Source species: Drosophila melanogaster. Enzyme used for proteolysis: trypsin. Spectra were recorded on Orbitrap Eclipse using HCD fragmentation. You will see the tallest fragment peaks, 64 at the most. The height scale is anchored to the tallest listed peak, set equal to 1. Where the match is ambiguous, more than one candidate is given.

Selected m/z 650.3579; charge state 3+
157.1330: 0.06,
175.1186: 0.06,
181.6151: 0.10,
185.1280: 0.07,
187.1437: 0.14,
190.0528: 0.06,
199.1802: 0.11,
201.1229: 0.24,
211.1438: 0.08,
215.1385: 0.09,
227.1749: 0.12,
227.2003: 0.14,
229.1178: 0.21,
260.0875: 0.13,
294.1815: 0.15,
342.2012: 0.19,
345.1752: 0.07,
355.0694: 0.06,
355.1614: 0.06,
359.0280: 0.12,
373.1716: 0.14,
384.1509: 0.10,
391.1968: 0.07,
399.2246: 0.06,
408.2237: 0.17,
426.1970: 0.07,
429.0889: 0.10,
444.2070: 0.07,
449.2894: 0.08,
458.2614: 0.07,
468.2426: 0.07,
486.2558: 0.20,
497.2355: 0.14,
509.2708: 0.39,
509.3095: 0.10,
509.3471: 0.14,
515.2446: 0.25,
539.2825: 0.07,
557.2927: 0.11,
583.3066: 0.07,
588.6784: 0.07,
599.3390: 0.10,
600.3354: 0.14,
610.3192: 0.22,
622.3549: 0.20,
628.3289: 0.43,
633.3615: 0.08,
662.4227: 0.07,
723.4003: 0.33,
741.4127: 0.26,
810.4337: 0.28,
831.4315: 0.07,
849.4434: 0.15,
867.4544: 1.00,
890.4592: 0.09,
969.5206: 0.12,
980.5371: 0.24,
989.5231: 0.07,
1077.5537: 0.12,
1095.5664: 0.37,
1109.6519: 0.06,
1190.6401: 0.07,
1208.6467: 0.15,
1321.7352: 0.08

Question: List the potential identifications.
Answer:
- AASGDLIIIDLGSTLTNFK: very high

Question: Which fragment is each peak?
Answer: 294.1815 [y2 +FK] | 408.2237 [y3 +N] | 509.2708 [y4 +T] | 622.3549 [y5 +L] | 723.4003 [y6 +T] | 810.4337 [y7 +S] | 867.4544 [y8 +G] | 980.5371 [y9 +L] | 1095.5664 [y10 +D] | 1208.6467 [y11 +I] | 1321.7352 [y12 +I] | 515.2446 [b6] | 628.3289 [b7 +I] | 741.4127 [b8 +I] | 969.5206 [b10 +ID] | 391.1968 [y3-NH3] | 849.4434 [y8-H2O] | 1077.5537 [y10-H2O] | 539.2825 [y10-H2O²⁺] | 1190.6401 [y11-H2O] | 384.1509 [b5-H2O] | 497.2355 [b6-H2O] | 610.3192 [b7-H2O] | 600.3354 [a7] | 187.1437 [internal TL-CO] | 199.1802 [internal LI-CO] | 201.1229 [internal DL-CO] | 215.1385 [internal TL] | 227.1749 [internal LI] | 229.1178 [internal DL] | 260.0875 [internal SGD] | 342.2012 [internal DLI] | 373.1716 [internal SGDL] | 399.2246 [internal GDLI]

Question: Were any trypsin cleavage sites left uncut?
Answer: Missed cleavages: none.

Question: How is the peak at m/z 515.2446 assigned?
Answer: mz=515.2446; ion=b6; description=the first 6 residues (AASGDL), charge 1+

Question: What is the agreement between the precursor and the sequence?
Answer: From the calculated m/z, 650.3578, an error of +0.1 ppm follows.